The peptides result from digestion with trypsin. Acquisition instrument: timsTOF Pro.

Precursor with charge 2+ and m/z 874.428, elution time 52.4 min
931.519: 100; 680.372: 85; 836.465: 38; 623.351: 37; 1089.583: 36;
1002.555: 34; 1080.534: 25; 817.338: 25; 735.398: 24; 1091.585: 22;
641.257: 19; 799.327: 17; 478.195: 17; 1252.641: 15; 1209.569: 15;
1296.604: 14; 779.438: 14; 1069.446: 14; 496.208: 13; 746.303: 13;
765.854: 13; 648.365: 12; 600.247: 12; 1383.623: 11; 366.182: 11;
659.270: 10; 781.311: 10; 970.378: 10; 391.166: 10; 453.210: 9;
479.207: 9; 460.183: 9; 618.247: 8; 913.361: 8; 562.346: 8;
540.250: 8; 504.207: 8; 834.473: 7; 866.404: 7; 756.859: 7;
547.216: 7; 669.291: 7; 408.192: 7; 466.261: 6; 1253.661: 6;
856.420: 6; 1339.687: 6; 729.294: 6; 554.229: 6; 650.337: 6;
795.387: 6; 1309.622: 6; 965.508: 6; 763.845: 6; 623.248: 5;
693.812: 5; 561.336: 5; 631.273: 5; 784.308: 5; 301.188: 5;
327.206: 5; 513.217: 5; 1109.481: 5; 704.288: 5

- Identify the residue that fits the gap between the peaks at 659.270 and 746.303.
  Spacing 87.033 -> serine (S), residue mass 87.032.

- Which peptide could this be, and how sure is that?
  SAYSSYSAPVSSSLSVR
Conf.: high

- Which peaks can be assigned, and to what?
    391.166 b(4)-H2O
  466.261 y(9)²⁺
  478.195 b(5)-H2O
  496.208 b(5)
  561.336 y(5)
  631.273 a(6)
  641.257 b(6)-H2O
  648.365 y(6)
  659.270 b(6)
  735.398 y(7)
  746.303 b(7)
  795.387 y(15)²⁺
  799.327 b(8)-H2O
  817.338 b(8)
  834.473 y(8)
  931.519 y(9)
  1002.555 y(10)
  1089.583 y(11)
  1252.641 y(12)
  1339.687 y(13)
Another precursor seems to contribute: FAFSSEDEGVGPGPAGPK, charge 2, m/z 874.92; its peaks: y(3) 301.188, b(3) 366.182, b(4) 453.210, y(7) 623.351, b(6) 669.291, y(8) 680.372, y(9) 779.438, b(7) 784.308, y(10) 836.465, b(8) 913.361, y(11) 965.508, b(9) 970.378, b(10) 1069.446, y(12) 1080.534, y(13) 1209.569, y(14) 1296.604